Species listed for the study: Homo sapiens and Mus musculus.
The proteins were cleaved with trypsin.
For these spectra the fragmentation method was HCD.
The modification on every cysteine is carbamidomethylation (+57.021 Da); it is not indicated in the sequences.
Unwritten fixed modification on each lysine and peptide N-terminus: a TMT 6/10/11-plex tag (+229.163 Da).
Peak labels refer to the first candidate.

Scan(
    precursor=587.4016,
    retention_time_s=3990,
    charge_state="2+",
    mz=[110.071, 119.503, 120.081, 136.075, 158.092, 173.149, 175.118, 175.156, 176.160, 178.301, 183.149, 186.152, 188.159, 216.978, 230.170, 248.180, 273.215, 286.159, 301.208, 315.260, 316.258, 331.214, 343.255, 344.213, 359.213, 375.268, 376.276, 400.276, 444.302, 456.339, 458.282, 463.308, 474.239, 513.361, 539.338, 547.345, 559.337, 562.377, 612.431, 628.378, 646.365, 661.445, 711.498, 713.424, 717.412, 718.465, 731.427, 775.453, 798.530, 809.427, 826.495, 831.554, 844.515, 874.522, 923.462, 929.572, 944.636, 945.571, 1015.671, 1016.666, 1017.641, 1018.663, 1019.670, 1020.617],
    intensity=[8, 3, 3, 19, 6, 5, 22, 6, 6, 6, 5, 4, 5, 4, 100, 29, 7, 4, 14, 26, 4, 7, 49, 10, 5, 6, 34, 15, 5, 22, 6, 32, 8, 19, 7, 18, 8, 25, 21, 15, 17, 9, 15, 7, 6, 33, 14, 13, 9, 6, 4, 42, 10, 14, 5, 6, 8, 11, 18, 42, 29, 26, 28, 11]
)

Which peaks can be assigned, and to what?
whole tag 230.170; a1 315.260; b1 343.255; y1 376.276; b2 456.339; y2 463.308; b3 513.361; y3 562.377; b4 612.431; y4 661.445; b5 711.498; y5 718.465; b6 798.530; y6 831.554

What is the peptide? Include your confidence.
LLGVVSK [99%]

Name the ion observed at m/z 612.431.
m/z 612.431 represents b4, namely the first 4 residues (LLGV), charge 1+.